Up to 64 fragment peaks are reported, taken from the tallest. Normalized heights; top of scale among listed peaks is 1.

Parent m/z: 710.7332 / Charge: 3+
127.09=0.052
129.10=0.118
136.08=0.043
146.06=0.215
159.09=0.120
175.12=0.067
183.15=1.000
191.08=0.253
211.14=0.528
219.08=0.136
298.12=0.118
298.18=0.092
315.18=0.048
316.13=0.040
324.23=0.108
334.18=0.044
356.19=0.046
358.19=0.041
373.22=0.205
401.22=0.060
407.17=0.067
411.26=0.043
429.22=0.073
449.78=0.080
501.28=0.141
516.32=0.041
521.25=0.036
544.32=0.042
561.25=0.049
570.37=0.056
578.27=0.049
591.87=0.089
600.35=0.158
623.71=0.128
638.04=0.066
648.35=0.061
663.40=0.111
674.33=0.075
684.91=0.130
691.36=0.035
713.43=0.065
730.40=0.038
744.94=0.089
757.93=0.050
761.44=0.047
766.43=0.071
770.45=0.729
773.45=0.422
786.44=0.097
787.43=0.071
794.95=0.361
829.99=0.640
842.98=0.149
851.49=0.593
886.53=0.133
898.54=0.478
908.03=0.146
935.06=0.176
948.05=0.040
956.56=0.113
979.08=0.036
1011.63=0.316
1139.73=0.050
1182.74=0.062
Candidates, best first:
- MSPILGYWK[Carbamyl]IKGLVQPTR, moderate, 80%
Observed mass: 2129.178 Da
Peak annotations:
| m/z | ion |
|---|---|
| 136.08 | immonium Y |
| 159.09 | immonium W |
| 175.12 | y1+ |
| 183.15 | int. PI-CO |
| 191.08 | a2+ |
| 211.14 | int. PI |
| 219.08 | b2+ |
| 298.12 | b3-H2O+ |
| 298.18 | int. SPI |
| 316.13 | b3+ |
| 324.23 | int. PIL |
| 334.18 | int. LGY |
| 356.19 | y3-NH3+ |
| 358.19 | int. WK[Carbamyl] |
| 373.22 | y3+ |
| 401.22 | a4+ |
| 407.17 | int. GYW |
| 411.26 | int. SPIL |
| 429.22 | b4+ |
| 449.78 | y8++ |
| 501.28 | y4+ |
| 521.25 | int. YWK[Carbamyl] |
| 544.32 | int. PILGY |
| 578.27 | int. GYWK[Carbamyl] |
| 591.87 | y10++ |
| 600.35 | y5+ |
| 638.04 | y16+++ |
| 684.91 | y11++ |
| 713.43 | y6+ |
| 757.93 | y12-NH3++ |
| 766.43 | y12++ |
| 770.45 | y7+ |
| 786.44 | y13-NH3++ |
| 794.95 | y13++ |
| 842.98 | y14-NH3++ |
| 851.49 | y14++ |
| 898.54 | y8+ |
| 908.03 | y15++ |
| 948.05 | y16-NH3++ |
| 956.56 | y16++ |
| 1011.63 | y9+ |
| 1182.74 | y10+ |

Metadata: The sample comes from Arabidopsis thaliana. Proteins were digested with trypsin. Instrument used: Q Exactive Plus.